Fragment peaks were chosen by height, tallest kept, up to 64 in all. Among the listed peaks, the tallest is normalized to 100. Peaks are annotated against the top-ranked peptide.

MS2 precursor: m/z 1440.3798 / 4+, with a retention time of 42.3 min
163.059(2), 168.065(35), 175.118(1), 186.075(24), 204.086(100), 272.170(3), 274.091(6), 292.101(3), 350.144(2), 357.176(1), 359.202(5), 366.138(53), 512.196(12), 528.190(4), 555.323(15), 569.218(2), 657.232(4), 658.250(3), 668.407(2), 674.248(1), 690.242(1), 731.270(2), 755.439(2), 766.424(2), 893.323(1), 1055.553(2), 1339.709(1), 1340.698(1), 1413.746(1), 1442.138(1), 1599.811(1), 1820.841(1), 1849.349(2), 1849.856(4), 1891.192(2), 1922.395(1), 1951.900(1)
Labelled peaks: oxonium HexNAc-2H2O at 168.07 | y_1 at 175.12 | oxonium HexNAc-H2O at 186.08 | oxonium HexNAc at 204.09 | y_2 at 272.17 | b_4 at 357.18 | y_3 at 359.20 | oxonium HexHexNAc at 366.14 | oxonium HexHexNAcFuc at 512.20 | oxonium Hex2HexNAc at 528.19 | y_5 at 555.32 | y_6 at 668.41 | y_7 at 755.44 | Y1^2 at 1849.35 | Y1^2 M+1 at 1849.86 | Y1+Fuc^2 at 1922.40
Leading candidate: DAVAFTC(+57.02)EPETQDATYLWWVNNQSLPVSPR, glycosylated (about 2264 Da of glycan, composition uncertain) 0.90
Observed mass: 5757.490 Da

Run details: Protease used: trypsin. Ions fragmented via HCD.